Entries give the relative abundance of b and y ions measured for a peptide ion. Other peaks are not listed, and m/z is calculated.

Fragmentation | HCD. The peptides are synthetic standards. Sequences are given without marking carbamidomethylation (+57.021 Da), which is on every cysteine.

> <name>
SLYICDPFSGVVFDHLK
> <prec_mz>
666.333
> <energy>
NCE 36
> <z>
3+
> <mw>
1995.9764
# mass,Int.,assignment
147.113,11.0,y1
201.123,100.0,b2
260.197,19.0,y2
330.179,4.0,y5++
364.187,55.0,b3
379.713,5.0,y6++
397.256,72.0,y3
457.758,2.0,y8++
477.271,8.0,b4
512.283,38.0,y4
574.809,2.0,y10++
623.335,25.0,y11++
637.301,2.0,b5
659.351,70.0,y5
752.328,6.0,b6
758.420,67.0,y6
760.864,2.0,y13++
857.488,13.0,y7
914.509,48.0,y8
1001.541,67.0,y9
1148.610,21.0,y10
1245.663,57.0,y11
1360.690,9.0,y12
1520.720,4.0,y13
$$$$

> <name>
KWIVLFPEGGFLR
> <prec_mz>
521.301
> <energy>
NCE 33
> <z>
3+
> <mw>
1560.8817
# mass,Int.,assignment
175.119,8.0,y1
288.203,3.0,y2
315.182,2.0,b2
388.208,100.0,y7++
428.266,6.0,b3
435.271,3.0,y3
461.743,6.0,y8++
492.293,7.0,y4
527.334,15.0,b4
549.314,60.0,y5
640.418,41.0,b5
678.357,34.0,y6
775.410,52.0,y7
787.487,20.0,b6
922.478,1.0,y8
$$$$

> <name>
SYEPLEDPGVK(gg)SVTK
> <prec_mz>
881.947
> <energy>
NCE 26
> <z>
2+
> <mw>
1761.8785
# mass,Int.,assignment
248.160,3.0,y2
251.103,16.0,b2
347.229,2.0,y3
380.145,7.0,b3
434.261,5.0,y4
477.198,2.0,b4
590.282,3.0,b5
676.399,6.0,y5
692.378,100.0,y12++
719.325,5.0,b6
756.899,10.0,y13++
834.352,6.0,b7
929.541,50.0,y8
1044.568,16.0,y9
1173.611,12.0,y10
1286.695,4.0,y11
1383.748,25.0,y12
$$$$

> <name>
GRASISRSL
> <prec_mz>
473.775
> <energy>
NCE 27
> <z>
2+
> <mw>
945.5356
# mass,Int.,assignment
132.102,15.0,y1
214.130,25.0,b2
219.134,25.0,y2
285.167,5.0,b3
364.712,60.0,b7++
408.228,20.0,b8++
462.267,35.0,y4
485.283,20.0,b5
572.315,20.0,b6
575.351,20.0,y5
662.383,45.0,y6
733.420,100.0,y7
$$$$

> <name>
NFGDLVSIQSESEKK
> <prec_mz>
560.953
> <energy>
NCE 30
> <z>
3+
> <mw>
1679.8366
# mass,Int.,assignment
147.113,14.0,y1
262.119,23.0,b2
275.208,17.0,y2
319.140,3.0,b3
354.182,4.0,y6++
404.250,3.0,y3
418.211,8.0,y7++
434.167,6.0,b4
474.753,11.0,y8++
491.282,17.0,y4
518.269,46.0,y9++
547.251,3.0,b5
567.804,47.0,y10++
620.325,11.0,y5
624.346,24.0,y11++
646.320,3.0,b6
681.859,19.0,y12++
707.357,72.0,y6
710.370,100.0,y13++
733.352,5.0,b7
783.904,15.0,y14++
835.416,55.0,y7
948.500,21.0,y8
1035.532,90.0,y9
1134.600,14.0,y10
$$$$

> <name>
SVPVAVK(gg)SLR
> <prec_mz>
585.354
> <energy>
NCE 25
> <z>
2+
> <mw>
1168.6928
# mass,Int.,assignment
187.108,3.0,b2
375.235,1.0,y3
492.303,100.0,y8++
617.373,2.0,y4
716.441,2.0,y5
787.478,8.0,y6
886.547,2.0,y7
983.600,11.0,y8
$$$$

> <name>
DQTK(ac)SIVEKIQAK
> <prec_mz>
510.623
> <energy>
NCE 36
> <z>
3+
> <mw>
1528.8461
# mass,Int.,assignment
147.113,40.0,y1
218.150,35.0,y2
230.150,5.0,y4++
244.093,52.0,b2
294.197,3.0,y5++
345.140,4.0,b3
346.208,34.0,y3
358.719,6.0,y6++
408.253,41.0,y7++
459.293,62.0,y4
464.795,15.0,y8++
508.311,45.0,y9++
587.388,59.0,y5
593.364,46.0,y10++
643.888,31.0,y11++
716.430,100.0,y6
815.499,95.0,y7
928.583,26.0,y8
1015.615,86.0,y9
$$$$

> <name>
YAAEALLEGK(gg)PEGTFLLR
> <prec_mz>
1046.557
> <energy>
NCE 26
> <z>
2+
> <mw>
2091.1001
# mass,Int.,assignment
175.119,5.0,y1
235.108,2.0,b2
288.203,3.0,y2
306.145,3.0,b3
401.287,3.0,y3
435.187,5.0,b4
506.225,11.0,b5
548.355,3.0,y4
619.309,23.0,b6
649.403,1.0,y5
706.425,8.0,y6
732.393,19.0,b7
737.407,2.0,y12++
793.949,5.0,y13++
829.467,8.0,y14++
835.467,2.0,y7
861.435,18.0,b8
893.989,6.0,y15++
918.457,5.0,b9
929.507,10.0,y16++
932.520,100.0,y8
965.026,3.0,y17++
1160.595,37.0,b10
1174.658,13.0,y9
1231.679,56.0,y10
1360.722,41.0,y11
1386.690,3.0,b12
1473.806,26.0,y12
1586.890,9.0,y13
1657.927,4.0,y14
1917.996,1.0,b17
$$$$

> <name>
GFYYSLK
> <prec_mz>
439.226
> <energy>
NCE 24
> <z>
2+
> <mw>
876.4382
# mass,Int.,assignment
147.113,5.0,y1
205.097,20.0,b2
260.197,5.0,y2
337.181,9.0,y5++
347.229,16.0,y3
368.160,3.0,b3
410.716,4.0,y6++
510.292,32.0,y4
673.356,100.0,y5
$$$$

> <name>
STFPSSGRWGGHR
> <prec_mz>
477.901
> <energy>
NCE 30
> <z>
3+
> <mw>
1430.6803
# mass,Int.,assignment
175.119,8.0,y1
189.087,5.0,b2
456.731,3.0,y8++
500.247,19.0,y9++
548.773,100.0,y10++
612.300,1.0,y5
622.308,36.0,y11++
$$$$

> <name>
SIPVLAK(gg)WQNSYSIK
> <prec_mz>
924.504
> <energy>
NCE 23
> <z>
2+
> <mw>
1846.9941
# mass,Int.,assignment
147.113,1.0,y1
201.123,1.0,b2
260.197,1.0,y2
298.176,1.0,b3
347.229,3.0,y3
397.245,2.0,b4
510.329,3.0,b5
581.366,2.0,b6
711.367,3.0,y6
726.386,4.0,y11++
823.504,4.0,b7
824.446,100.0,y13++
839.426,5.0,y7
1009.583,2.0,b8
1025.505,10.0,y8
1137.641,1.0,b9
1251.684,1.0,b10
1267.643,6.0,y9
1338.680,8.0,y10
1501.780,1.0,b12
1588.812,1.0,b13
1647.885,2.0,y13
$$$$

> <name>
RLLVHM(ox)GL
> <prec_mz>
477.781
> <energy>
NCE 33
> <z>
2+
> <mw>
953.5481
# mass,Int.,assignment
132.102,9.0,y1
189.123,6.0,y2
270.192,3.0,b2
310.206,100.0,b5++
336.159,18.0,y3
383.277,9.0,b3
383.723,28.0,b6++
412.234,17.0,b7++
473.218,9.0,y4
482.345,82.0,b4
572.286,1.0,y5
619.404,68.0,b5
$$$$